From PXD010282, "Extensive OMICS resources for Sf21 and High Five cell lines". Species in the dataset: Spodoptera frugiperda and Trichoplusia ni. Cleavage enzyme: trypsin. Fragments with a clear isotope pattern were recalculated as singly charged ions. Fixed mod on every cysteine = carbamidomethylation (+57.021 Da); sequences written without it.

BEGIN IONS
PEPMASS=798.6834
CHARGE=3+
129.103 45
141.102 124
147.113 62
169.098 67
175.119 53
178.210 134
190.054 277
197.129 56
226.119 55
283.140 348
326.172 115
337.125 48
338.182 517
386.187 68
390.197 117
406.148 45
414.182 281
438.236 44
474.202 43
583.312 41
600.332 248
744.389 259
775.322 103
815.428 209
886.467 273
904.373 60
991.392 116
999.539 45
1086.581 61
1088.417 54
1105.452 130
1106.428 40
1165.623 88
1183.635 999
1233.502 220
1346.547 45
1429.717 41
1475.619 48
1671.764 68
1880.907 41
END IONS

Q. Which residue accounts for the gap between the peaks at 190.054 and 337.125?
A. gap=147.071; residue=phenylalanine (F); residue mass=147.068

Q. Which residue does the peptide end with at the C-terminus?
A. R, that is, arginine.

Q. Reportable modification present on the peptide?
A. Yes, this peptide carries acetylation on the N-terminus and oxidation on M1.

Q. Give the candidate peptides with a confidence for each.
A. [+42.0106]-M[+15.9949]FSIDAPVEIQNSEYCNYR [very high]

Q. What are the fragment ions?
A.
175.12  y_1
190.05  b_1
326.17  PVE internal
337.13  b_2
338.18  y_2
406.15  b_3-H2O
775.32  y_5
904.37  y_6
991.39  y_7
1088.42  y_8-NH3
1105.45  y_8
1233.50  y_9
1475.62  y_11
1671.76  y_13

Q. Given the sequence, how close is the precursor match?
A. We calculate m/z 798.6841, so the error is -0.8 ppm.

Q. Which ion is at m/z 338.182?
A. Peak m/z 338.182 -> y_2: the last 2 residues (YR), charge 1+.